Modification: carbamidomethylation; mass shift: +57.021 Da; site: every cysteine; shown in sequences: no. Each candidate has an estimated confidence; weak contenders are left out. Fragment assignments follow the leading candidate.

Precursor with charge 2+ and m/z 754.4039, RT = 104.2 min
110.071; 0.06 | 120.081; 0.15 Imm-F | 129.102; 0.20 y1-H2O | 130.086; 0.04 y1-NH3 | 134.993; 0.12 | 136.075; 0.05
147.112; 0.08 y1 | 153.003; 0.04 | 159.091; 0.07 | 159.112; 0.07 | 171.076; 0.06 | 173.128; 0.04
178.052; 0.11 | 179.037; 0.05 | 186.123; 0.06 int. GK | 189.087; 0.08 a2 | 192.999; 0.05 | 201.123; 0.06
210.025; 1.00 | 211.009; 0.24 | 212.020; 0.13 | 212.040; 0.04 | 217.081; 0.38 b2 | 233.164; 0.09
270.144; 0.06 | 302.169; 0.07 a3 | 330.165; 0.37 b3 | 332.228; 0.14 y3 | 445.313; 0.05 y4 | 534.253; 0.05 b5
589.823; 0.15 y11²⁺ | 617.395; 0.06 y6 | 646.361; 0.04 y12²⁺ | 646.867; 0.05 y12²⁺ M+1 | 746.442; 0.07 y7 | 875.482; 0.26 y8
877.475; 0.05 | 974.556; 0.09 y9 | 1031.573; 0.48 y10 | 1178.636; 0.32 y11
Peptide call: TDIFGVEETAIGKK
Probability correct: 99%
Elemental formula: C67H110N16O23
Error: +0.2 ppm
Neutral mass: 1506.793 Da

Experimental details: Species listed for the study: Homo sapiens and Mus musculus. The sample was digested using trypsin. MS/MS acquired on Q Exactive.